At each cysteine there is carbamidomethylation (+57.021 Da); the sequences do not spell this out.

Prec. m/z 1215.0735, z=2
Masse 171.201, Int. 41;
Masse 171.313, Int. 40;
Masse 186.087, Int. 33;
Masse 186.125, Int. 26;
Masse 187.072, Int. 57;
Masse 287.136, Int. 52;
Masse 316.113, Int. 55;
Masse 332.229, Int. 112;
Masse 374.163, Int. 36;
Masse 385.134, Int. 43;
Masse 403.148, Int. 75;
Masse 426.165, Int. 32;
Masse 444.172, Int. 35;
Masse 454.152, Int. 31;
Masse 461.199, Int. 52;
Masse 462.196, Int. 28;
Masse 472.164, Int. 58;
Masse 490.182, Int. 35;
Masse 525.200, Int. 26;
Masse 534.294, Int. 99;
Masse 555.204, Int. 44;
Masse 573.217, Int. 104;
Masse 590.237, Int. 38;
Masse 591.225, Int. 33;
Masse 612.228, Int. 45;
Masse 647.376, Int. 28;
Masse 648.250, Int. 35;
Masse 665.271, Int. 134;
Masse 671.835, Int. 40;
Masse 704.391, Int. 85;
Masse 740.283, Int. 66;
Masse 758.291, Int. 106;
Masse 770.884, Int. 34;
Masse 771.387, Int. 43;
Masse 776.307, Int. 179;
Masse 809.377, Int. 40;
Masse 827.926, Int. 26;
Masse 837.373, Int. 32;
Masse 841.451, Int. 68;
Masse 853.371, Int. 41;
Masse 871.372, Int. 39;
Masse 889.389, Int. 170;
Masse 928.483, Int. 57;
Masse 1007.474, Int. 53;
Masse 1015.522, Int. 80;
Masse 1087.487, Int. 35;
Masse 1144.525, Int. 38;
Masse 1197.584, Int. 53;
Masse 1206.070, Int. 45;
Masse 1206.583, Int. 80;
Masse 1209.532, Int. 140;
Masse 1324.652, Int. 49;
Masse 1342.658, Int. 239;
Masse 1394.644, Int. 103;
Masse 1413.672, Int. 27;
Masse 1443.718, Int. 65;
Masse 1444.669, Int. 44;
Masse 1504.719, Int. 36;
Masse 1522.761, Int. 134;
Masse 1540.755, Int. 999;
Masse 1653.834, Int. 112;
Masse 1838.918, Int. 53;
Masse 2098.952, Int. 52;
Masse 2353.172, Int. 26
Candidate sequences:
1) DAESSTGQIPTPTESSHGISDGKK, probability 99%
Molecular formula: C99H161N29O42
Monoisotopic mass: 2428.1354 Da
Cleavages seen: 17 of 23
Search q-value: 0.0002
Fragment matches:
Masse 171.201, Int. 41 [?];
Masse 171.313, Int. 40 [?];
Masse 186.087, Int. 33 [int(GQ)];
Masse 186.125, Int. 26 [int(GK)];
Masse 187.072, Int. 57 [b2];
Masse 287.136, Int. 52 [int(TGQ)];
Masse 316.113, Int. 55 [b3];
Masse 332.229, Int. 112 [y3];
Masse 374.163, Int. 36 [?];
Masse 385.134, Int. 43 [b4-H2O];
Masse 403.148, Int. 75 [b4];
Masse 426.165, Int. 32 [?];
Masse 444.172, Int. 35 [?];
Masse 454.152, Int. 31 [?];
Masse 461.199, Int. 52 [?];
Masse 462.196, Int. 28 [?];
Masse 472.164, Int. 58 [b5-H2O];
Masse 490.182, Int. 35 [b5];
Masse 525.200, Int. 26 [?];
Masse 534.294, Int. 99 [y5];
Masse 555.204, Int. 44 [?];
Masse 573.217, Int. 104 [b6-H2O];
Masse 590.237, Int. 38 [?];
Masse 591.225, Int. 33 [b6];
Masse 612.228, Int. 45 [?];
Masse 647.376, Int. 28 [y6];
Masse 648.250, Int. 35 [b7];
Masse 665.271, Int. 134 [?];
Masse 671.835, Int. 40 [y13^2];
Masse 704.391, Int. 85 [y7];
Masse 740.283, Int. 66 [?];
Masse 758.291, Int. 106 [b8-H2O];
Masse 770.884, Int. 34 [y15^2];
Masse 771.387, Int. 43 [y15^2 13C];
Masse 776.307, Int. 179 [b8];
Masse 809.377, Int. 40 [?];
Masse 827.926, Int. 26 [?];
Masse 837.373, Int. 32 [?];
Masse 841.451, Int. 68 [y8];
Masse 853.371, Int. 41 [?];
Masse 871.372, Int. 39 [b9-H2O];
Masse 889.389, Int. 170 [b9];
Masse 928.483, Int. 57 [y9];
Masse 1007.474, Int. 53 [?];
Masse 1015.522, Int. 80 [y10];
Masse 1087.487, Int. 35 [b11];
Masse 1144.525, Int. 38 [?];
Masse 1197.584, Int. 53 [?];
Masse 1206.070, Int. 45 [prec-H2O^2];
Masse 1206.583, Int. 80 [?];
Masse 1209.532, Int. 140 [?];
Masse 1324.652, Int. 49 [y13-H2O];
Masse 1342.658, Int. 239 [y13];
Masse 1394.644, Int. 103 [?];
Masse 1413.672, Int. 27 [?];
Masse 1443.718, Int. 65 [y14];
Masse 1444.669, Int. 44 [?];
Masse 1504.719, Int. 36 [?];
Masse 1522.761, Int. 134 [y15-H2O];
Masse 1540.755, Int. 999 [y15];
Masse 1653.834, Int. 112 [y16];
Masse 1838.918, Int. 53 [y18];
Masse 2098.952, Int. 52 [?];
Masse 2353.172, Int. 26 [?]

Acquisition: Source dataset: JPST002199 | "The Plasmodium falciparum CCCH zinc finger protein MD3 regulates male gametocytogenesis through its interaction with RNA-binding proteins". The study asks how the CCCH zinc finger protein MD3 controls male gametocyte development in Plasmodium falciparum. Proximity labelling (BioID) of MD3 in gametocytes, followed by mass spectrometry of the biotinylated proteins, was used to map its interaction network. The sample: organism: Plasmodium falciparum. Digestion protease: trypsin. The technique used to fragment the peptides was HCD.